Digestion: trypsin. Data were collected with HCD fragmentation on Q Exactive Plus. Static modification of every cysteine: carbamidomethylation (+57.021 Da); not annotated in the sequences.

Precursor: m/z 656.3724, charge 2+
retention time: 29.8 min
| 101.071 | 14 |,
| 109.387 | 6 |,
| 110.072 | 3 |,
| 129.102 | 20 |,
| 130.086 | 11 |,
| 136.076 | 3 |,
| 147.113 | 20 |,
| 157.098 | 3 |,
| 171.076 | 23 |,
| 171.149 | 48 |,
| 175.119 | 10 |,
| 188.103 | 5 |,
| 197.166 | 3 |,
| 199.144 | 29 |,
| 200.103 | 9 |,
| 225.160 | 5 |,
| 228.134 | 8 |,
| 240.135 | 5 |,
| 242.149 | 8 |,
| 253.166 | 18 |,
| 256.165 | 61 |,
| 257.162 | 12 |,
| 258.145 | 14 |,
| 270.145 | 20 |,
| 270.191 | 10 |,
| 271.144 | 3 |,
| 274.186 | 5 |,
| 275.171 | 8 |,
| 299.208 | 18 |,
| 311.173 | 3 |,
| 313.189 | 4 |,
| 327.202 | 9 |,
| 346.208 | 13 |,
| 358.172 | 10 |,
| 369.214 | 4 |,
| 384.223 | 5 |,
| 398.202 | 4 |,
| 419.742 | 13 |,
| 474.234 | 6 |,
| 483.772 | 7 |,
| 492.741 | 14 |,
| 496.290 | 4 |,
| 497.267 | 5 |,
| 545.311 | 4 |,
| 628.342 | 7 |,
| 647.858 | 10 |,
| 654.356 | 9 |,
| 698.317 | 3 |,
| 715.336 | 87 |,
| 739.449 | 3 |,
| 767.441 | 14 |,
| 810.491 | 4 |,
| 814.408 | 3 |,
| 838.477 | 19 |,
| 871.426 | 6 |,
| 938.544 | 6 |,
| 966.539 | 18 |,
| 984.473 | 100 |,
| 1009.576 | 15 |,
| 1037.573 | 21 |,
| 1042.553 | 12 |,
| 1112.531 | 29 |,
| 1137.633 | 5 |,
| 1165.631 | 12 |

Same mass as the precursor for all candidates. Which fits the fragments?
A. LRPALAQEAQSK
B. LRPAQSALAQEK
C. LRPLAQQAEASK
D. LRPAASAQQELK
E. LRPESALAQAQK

(E)

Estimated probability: 99%
Peak assignments: 101.07 = imm(Q) | 129.10 = y1-H2O+ | 130.09 = y1-NH3+ | 147.11 = y1+ | 253.17 = b2-NH3+ | 256.17 = internal-ALA | 257.16 = y2-H2O+ | 258.15 = y2-NH3+ | 270.19 = b2+ | 275.17 = y2+ | 313.19 = internal-LAQ | 346.21 = y3+ | 384.22 = b7++ | 419.74 = b8++ | 483.77 = b9++ | 496.29 = b4+ | 647.86 = precursor-NH3++ | 654.36 = b6+ | 739.45 = a7+ | 767.44 = b7+ | 838.48 = b8+ | 938.54 = a9+ | 966.54 = b9+ | 1009.58 = a10+ | 1037.57 = b10+ | 1042.55 = y10+ | 1137.63 = a11+ | 1165.63 = b11+